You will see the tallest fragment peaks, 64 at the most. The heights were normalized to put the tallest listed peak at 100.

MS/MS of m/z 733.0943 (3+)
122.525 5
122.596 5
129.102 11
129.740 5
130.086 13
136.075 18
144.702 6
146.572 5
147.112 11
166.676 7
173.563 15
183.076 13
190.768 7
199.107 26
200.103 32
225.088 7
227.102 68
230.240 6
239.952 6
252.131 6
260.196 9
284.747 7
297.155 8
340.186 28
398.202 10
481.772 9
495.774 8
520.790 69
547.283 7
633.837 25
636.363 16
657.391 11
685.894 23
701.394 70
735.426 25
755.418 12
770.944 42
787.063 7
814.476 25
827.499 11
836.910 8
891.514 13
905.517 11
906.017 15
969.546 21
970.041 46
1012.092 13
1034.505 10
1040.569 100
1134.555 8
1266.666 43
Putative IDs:
1. RRPHQPAFPALVVAPTAQIK	fairly confident
Elemental formula: C101H165N31O24
Monoisotopic mass: 2196.2644 Da
Explained intensity: 32%
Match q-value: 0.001
Order taken from the database: R1-F8, P9-L11, P15-A17
Explained peaks:
  970.04 b18^2 M+1
  770.94 b14^2
  735.43 b13^2
  685.89 b12^2
  969.55 b18^2
  636.36 b11^2
  906.02 b17^2 M+1
  130.09 y1-17
  1012.09 y19-18^2
  755.42 b6-17
  827.50 y8
  657.39 y6
  129.10 y1-18
  905.52 b17^2
  147.11 y1
  398.20 internal PTAQ
  260.20 y2
  495.77 b8^2
  297.16 internal QPA

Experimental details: enzyme=trypsin. The instrument in this experiment was Orbitrap Fusion.